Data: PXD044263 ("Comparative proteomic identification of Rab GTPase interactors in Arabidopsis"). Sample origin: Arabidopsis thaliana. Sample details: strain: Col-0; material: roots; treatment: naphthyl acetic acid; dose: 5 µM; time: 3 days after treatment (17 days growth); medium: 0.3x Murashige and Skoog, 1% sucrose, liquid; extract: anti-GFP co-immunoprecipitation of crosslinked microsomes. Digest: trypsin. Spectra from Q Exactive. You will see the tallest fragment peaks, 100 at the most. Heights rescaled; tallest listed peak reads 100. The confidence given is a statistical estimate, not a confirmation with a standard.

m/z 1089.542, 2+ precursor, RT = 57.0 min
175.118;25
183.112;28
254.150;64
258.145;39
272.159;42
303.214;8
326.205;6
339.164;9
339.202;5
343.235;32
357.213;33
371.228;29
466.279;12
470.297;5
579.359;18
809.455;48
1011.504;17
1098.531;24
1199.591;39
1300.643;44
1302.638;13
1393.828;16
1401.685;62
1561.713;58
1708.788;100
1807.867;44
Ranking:
* ISAVVFC[Carbamidomethyl]TTTSSDTEIYKR: secure
Modified residues: carbamidomethylation on C7
Elemental formula: C94H152N24O33S
Bonds covered: 14 of 18
Residues the ladder does not order: I1-A3, S12-D13, T14-E15
Ion assignments: 1708.788: y14 | 254.150: b3-18 | 1401.685: y12 | 1561.713: y13 | 809.455: y6 | 1807.867: y15 | 1300.643: y11 | 272.159: b3 | 258.145: int(SAV) | 1199.591: y10 | 357.213: int(SAVV) | 343.235: a4 | 371.228: b4 | 183.112: b2-18 | 175.118: y1 | 1098.531: y9 | 579.359: y4 | 1011.504: y8 | 466.279: y3 | 303.214: y2 | 470.297: b5